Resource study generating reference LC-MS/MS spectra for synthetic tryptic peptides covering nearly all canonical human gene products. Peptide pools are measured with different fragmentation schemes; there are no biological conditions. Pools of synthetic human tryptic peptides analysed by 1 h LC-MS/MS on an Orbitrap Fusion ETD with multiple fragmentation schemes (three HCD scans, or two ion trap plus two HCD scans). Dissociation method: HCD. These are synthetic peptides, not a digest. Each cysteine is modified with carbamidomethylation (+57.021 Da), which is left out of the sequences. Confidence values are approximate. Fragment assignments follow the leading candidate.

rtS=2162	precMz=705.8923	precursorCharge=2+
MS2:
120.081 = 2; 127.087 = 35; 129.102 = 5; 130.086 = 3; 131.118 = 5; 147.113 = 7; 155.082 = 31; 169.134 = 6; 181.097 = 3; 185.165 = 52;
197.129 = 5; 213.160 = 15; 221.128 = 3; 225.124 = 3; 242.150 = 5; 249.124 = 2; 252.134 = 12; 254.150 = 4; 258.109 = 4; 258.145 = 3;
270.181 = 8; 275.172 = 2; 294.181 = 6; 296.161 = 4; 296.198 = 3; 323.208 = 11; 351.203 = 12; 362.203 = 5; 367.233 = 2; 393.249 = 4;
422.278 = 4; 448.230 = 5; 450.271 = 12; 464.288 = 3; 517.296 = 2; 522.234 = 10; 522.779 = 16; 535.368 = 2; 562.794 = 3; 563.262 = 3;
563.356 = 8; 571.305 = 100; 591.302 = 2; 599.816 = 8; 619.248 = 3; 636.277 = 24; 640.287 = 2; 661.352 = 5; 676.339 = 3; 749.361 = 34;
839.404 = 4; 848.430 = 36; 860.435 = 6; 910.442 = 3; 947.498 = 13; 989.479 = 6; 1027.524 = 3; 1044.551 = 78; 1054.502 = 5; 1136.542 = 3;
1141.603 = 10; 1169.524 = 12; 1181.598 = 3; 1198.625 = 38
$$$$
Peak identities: y1 +K 147.113, y2 +Q 275.172, y3 +S 362.203, y4 +C 522.234, y5 +N 636.277, y6 +L 749.361, y7 +V 848.430, y8 +V 947.498, y9 +P 1044.551, y9^2+ 522.779, y10 +P 1141.603, y10^2+ 571.305, y11 +G 1198.625, y11^2+ 599.816, b2 +VI 213.160, b3 +G 270.181, b4 +P 367.233, b5 +P 464.288, b6 +V 563.356, y1-H2O 129.102, y1-NH3 130.086, y2-NH3 258.145, y5-NH3 619.248, y9-NH3 1027.524, y10-NH3^2+ 562.794, y11-NH3 1181.598, y11-NH3^2+ 591.302, a2 185.165, int. GP-CO 127.087, int. GP 155.082, int. PV-CO 169.134, int. PV 197.129, int. GPP 252.134, int. PPV 294.181, int. PVV 296.198, int. GPPV 351.203, int. PPVV 393.249
Best candidate: VIGPPVVLNCSQK, 0.99
Modifications: only the fixed ones
Formula: C62H107N17O18S
Share of listed intensity explained: 83%
Order not fixed by the main ion series: V1-I2